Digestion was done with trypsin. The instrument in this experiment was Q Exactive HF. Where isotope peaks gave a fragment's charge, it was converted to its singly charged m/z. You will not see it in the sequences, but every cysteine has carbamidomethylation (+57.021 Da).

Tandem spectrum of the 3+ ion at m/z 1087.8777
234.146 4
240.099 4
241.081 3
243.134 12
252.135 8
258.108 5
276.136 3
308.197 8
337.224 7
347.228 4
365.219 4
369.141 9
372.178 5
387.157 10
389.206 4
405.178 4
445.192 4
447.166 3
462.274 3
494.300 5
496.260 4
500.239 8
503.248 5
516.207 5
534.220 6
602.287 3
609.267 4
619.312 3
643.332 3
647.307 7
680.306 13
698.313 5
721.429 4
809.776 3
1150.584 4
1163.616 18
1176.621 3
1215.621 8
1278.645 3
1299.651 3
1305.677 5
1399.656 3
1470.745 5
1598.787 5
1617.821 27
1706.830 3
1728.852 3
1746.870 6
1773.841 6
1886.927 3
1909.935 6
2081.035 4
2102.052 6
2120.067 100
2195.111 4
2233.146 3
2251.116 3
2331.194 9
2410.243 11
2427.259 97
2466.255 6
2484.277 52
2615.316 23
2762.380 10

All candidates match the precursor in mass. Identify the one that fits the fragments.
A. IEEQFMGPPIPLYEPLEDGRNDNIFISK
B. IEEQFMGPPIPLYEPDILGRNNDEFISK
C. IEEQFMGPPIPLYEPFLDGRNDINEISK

IEEQFMGPPIPLYEPLEDGRNDNIFISK (A). How many b and y ions does each candidate match? 19 for A, 17 for B and 15 for C.

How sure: very high, 99%
Ion assignments: [(234.146, "y2"), (240.099, "internal-EQ-H2O"), (243.134, "b2"), (252.135, "internal-GPP"), (258.108, "internal-EQ"), (276.136, "internal-QF"), (308.197, "internal-PPI"), (347.228, "y3"), (365.219, "internal-GPPI"), (372.178, "b3"), (405.178, "internal-EQF"), (494.300, "y4"), (500.239, "b4"), (503.248, "internal-PLYE"), (534.220, "internal-EEQF"), (619.312, "a5"), (647.307, "b5"), (721.429, "y6"), (1163.616, "y10"), (1278.645, "y11"), (1299.651, "y23-NH3²⁺"), (1617.821, "y14"), (1728.852, "y15-H2O"), (1746.870, "y15"), (1909.935, "y16"), (2102.052, "y18-H2O"), (2120.067, "y18"), (2233.146, "y19"), (2410.243, "y21-NH3"), (2427.259, "y21"), (2466.255, "y22-H2O"), (2484.277, "y22"), (2615.316, "y23"), (2762.380, "y24")]